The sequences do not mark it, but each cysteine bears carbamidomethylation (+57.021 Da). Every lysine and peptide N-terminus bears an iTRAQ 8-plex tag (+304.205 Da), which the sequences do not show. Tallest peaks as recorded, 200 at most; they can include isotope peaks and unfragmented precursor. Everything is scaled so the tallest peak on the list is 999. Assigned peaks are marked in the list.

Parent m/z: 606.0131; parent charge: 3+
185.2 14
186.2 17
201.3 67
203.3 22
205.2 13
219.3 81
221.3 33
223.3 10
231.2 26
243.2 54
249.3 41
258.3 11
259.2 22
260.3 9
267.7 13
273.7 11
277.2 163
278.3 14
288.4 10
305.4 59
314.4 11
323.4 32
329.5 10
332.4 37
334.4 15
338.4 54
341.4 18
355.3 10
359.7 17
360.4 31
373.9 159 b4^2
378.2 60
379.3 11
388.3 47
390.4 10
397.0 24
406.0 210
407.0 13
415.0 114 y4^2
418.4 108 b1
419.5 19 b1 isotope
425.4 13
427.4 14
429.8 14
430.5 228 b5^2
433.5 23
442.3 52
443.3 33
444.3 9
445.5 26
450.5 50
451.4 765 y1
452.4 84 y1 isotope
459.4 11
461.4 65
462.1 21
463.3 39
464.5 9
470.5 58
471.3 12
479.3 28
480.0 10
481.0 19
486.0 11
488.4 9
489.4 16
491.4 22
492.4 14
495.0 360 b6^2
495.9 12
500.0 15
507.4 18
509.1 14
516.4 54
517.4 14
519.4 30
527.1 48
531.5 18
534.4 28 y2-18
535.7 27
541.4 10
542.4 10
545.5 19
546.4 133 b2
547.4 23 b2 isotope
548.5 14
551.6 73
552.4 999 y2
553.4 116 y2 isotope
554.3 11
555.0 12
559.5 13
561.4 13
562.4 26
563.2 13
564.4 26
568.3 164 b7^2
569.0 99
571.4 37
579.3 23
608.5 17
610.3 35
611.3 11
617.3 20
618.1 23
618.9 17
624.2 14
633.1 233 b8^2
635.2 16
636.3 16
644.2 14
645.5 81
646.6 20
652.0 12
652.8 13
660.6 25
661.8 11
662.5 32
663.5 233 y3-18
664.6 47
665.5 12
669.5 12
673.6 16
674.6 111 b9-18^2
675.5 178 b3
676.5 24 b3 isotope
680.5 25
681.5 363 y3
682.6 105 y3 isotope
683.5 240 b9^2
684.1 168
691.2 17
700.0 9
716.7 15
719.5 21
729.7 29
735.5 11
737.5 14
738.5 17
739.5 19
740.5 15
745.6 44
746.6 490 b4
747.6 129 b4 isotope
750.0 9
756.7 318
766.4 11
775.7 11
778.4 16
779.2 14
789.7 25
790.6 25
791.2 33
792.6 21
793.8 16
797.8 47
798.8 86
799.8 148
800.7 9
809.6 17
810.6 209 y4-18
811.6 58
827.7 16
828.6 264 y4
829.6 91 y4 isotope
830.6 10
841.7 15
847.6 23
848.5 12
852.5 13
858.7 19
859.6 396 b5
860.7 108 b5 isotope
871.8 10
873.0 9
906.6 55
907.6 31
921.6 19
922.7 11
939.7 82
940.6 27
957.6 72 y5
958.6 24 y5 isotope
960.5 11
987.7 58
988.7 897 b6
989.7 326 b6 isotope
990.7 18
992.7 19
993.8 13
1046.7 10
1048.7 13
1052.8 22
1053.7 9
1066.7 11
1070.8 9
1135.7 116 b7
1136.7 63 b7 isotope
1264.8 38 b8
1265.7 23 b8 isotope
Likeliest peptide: LQEALEFETK (99%)
Explained intensity: 63%
Cleavages seen: 9 of 9
Measured neutral mass: 1815.017 Da
Stretches of unproven order: none

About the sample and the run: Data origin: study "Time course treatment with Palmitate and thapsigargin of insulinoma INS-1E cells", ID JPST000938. Biological source: Rattus rattus. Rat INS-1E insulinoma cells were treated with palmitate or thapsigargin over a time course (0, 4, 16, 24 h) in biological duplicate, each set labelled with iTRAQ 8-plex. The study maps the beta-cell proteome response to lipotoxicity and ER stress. The sample: material: INS-1E insulinoma cells; strain: INS-1E. The enzyme used for digestion was trypsin. The measurements used LTQ Orbitrap Velos as the mass spectrometer and CID for fragmentation. The fragment scans are low resolution (about ±0.5 m/z).